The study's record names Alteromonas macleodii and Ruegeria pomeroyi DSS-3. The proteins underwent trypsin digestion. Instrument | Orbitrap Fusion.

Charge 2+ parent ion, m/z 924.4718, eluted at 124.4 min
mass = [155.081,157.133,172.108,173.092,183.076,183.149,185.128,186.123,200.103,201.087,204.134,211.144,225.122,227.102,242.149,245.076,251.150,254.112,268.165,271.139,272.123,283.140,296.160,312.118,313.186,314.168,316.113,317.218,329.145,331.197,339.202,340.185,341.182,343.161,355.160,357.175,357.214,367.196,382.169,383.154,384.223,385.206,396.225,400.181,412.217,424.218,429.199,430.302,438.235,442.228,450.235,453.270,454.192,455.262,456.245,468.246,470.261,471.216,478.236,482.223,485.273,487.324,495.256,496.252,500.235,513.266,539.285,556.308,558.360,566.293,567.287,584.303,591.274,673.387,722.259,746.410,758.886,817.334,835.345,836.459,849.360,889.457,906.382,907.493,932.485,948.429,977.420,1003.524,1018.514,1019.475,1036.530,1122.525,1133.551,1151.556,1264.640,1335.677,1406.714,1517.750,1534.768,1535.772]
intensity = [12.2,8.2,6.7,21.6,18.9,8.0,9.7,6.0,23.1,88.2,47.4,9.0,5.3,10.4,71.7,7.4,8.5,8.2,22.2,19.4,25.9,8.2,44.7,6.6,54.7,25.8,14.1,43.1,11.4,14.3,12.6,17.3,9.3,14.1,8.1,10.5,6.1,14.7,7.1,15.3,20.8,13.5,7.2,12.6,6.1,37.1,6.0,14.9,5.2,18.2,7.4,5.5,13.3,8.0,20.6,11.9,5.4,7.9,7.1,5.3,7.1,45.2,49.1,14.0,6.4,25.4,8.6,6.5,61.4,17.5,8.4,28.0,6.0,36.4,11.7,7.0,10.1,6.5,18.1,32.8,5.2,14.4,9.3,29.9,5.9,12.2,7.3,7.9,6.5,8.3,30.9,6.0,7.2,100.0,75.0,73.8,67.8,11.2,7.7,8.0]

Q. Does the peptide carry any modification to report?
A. No, none.

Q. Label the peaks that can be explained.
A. 204.134 = y2; 317.218 = y3; 430.302 = y4; 487.324 = y5; 558.360 = y6; 673.387 = y7; 907.493 = y9; 1036.530 = y10; 1151.556 = y11; 1264.640 = y12; 1335.677 = y13; 1406.714 = y14; 1534.768 = y15; 201.087 = b2; 314.168 = b3; 442.228 = b4; 513.266 = b5; 584.303 = b6; 186.123 = y2-H2O; 1018.514 = y10-H2O; 1133.551 = y11-H2O; 1517.750 = y15-NH3; 758.886 = y15-H2O^2; 183.076 = b2-H2O; 296.160 = b3-H2O; 424.218 = b4-H2O; 495.256 = b5-H2O; 566.293 = b6-H2O; 173.092 = a2; 485.273 = a5; 556.308 = a6; 157.133 = internal-AL-CO; 172.108 = internal-QA-CO; 185.128 = internal-AL; 200.103 = internal-QA; 242.149 = internal-LQ; 245.076 = internal-DE; 271.139 = internal-QAA; 313.186 = internal-ALQ; 316.113 = internal-DEA; 357.175 = internal-DAGL; 384.223 = internal-ALQA; 429.199 = internal-AIDE; 1535.772 = y15 M+1

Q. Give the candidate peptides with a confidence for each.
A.
1. EALQAAIDEAYDAGLLGK: 0.99

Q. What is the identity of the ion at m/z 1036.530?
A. The ion y10 accounts for m/z 1036.530: the last 10 residues (EAYDAGLLGK), charge 1+.

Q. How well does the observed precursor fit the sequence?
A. Since the calculated m/z is 924.4729, the error works out to -1.2 ppm.